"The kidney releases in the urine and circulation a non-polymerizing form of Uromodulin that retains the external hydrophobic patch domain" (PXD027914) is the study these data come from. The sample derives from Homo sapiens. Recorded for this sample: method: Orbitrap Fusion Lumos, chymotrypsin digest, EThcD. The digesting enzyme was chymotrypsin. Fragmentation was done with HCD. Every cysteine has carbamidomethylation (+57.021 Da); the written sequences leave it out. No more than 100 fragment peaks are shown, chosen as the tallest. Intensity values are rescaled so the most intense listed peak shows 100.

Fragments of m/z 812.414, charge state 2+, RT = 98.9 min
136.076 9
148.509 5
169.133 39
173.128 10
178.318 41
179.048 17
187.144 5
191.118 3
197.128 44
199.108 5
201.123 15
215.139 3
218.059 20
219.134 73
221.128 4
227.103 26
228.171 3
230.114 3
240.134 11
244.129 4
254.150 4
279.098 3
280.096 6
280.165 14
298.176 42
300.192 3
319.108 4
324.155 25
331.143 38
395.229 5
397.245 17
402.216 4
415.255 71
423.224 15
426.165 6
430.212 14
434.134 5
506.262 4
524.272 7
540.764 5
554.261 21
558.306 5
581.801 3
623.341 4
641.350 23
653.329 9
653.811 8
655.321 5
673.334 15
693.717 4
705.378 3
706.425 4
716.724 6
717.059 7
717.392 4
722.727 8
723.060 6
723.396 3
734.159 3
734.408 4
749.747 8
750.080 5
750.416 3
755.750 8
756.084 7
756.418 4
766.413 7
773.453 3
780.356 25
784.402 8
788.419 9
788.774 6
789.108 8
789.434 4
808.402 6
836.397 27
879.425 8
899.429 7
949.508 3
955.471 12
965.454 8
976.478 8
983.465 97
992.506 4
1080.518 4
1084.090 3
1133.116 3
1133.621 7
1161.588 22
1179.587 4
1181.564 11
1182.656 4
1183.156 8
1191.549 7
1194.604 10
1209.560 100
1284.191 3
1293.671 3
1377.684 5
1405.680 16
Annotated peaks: 219.13 is y2 +TV, 415.26 is y4 +PV, 641.35 is y6 +PE, 788.42 is y7 +F, 1194.60 is y10 +KDY, 1293.67 is y11 +V, 218.06 is b2 +GC, 331.14 is b3 +L, 430.21 is b4 +V, 558.31 is b5 +K, 673.33 is b6 +D, 836.40 is b7 +Y, 983.47 is b8 +F, 1080.52 is b9 +P, 540.76 is b9++, 1209.56 is b10 +E, 653.81 is b11++ +P, 1405.68 is b12 +V, 201.12 is y2-H2O, 300.19 is y3-H2O, 397.25 is y4-H2O, 623.34 is y6-H2O, 655.32 is b6-H2O, 965.45 is b8-H2O, 1191.55 is b10-H2O, 402.22 is a4, 808.40 is a7, 955.47 is a8, 1181.56 is a10, 1377.68 is a12, 169.13 is internal-PV-CO, 197.13 is internal-PV, 199.11 is internal-PE-CO, 227.10 is internal-PE, 228.17 is internal-VK, 244.13 is internal-KD, 279.10 is internal-DY, 280.17 is internal-PVT-H2O, 298.18 is internal-PVT, 324.16 is internal-PEP, 423.22 is internal-PEPV, 426.17 is internal-DYF, 506.26 is internal-VKDY, 524.27 is internal-PEPVT, 554.26 is internal-KDYF, 136.08 is immonium Y
Assignment: GCLVKDYFPEPVTV (90%)
Modifications: only the fixed ones | Chemical formula: C75H114N16O22S | Monoisotopic mass: 1622.8014 Da | Bonds covered: 11 of 13 | Specificity: one end was not made by the enzyme